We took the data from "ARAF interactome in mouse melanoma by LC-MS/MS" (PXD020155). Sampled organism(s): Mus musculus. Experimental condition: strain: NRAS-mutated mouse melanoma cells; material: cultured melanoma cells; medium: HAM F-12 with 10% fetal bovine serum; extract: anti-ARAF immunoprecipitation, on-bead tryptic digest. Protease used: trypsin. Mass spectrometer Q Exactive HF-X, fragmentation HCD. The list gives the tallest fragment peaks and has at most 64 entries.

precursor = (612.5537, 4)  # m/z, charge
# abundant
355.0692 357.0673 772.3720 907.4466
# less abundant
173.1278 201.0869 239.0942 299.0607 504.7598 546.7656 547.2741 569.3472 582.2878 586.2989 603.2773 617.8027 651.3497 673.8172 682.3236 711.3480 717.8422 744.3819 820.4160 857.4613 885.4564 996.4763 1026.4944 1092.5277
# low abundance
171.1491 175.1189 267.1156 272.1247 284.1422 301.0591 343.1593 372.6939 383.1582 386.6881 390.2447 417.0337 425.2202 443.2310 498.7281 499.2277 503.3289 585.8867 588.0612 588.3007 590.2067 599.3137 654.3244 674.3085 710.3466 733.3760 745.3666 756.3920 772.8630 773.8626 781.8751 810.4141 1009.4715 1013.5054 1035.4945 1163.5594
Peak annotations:
- y1, 175.1189
- y3, 390.2447
- y4, 503.3289
- y6, 733.3760
- y7, 820.4160
- y8, 907.4466
- y9, 1035.4945
- y10, 1092.5277
- y10(2+), 546.7656
- y11, 1163.5594
- y11(2+), 582.2878
- y12(2+), 617.8027
- y13(2+), 682.3236
- y14(2+), 717.8422
- y15(2+), 781.8751
- b6, 586.2989
- b7, 772.3720
- b7(2+), 386.6881
- b8, 885.4564
- b8(2+), 443.2310
- b9, 1013.5054
- y13-NH3(2+), 673.8172
- y15-H2O(2+), 772.8630
- b9-NH3, 996.4763
- a8, 857.4613
- internal-AE, 201.0869
- internal-AEA, 272.1247
- internal-TPGS, 343.1593
First choice: SRTPGSWLQAEAAGQSSDDIKSR [very high, 99%]
Modified residues: none
Precursor mass error: +0.8 ppm
Explained intensity: 49%
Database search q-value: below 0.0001
Organism: Mus musculus
Measured neutral mass: 2446.186 Da
Residues whose order the peaks leave open: S1-S6, K21-S22